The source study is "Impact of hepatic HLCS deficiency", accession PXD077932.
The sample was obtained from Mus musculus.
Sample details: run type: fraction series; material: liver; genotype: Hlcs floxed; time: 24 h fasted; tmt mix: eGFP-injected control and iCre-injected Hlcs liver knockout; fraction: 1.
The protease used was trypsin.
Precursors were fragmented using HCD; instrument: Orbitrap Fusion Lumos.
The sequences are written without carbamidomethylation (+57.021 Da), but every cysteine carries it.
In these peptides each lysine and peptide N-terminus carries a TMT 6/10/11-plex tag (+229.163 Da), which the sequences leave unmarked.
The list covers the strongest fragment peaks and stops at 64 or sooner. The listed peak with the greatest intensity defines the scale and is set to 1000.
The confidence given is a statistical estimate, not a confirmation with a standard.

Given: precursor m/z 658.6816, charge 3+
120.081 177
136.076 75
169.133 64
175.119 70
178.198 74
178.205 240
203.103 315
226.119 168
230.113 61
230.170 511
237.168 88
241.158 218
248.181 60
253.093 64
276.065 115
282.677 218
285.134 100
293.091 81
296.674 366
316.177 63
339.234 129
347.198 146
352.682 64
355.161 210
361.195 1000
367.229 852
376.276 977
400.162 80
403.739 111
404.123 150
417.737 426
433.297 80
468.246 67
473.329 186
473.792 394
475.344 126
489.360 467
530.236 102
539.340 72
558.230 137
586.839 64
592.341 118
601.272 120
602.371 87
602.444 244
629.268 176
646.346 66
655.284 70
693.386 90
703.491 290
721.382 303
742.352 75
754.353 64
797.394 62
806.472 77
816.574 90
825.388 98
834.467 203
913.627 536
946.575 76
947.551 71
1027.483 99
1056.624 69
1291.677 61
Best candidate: HPQELLASADFHPVPS (fair)
Observed mass: 1973.023 Da
Fragment annotation:
ion	m/z
y2	203.10
y10	1027.48
b1	367.23
b3	592.34
b3 2+	296.67
b4	721.38
b4 2+	361.20
b5	834.47
b5 2+	417.74
b6	947.55
b10	1291.68
b10 2+	646.35
b4-NH3 2+	352.68
a1	339.23
a4	693.39
a5	806.47
ASA internal	230.11
PQE internal	355.16
DFH internal	400.16
PQEL internal	468.25
F immonium	120.08
cleaved tag	230.17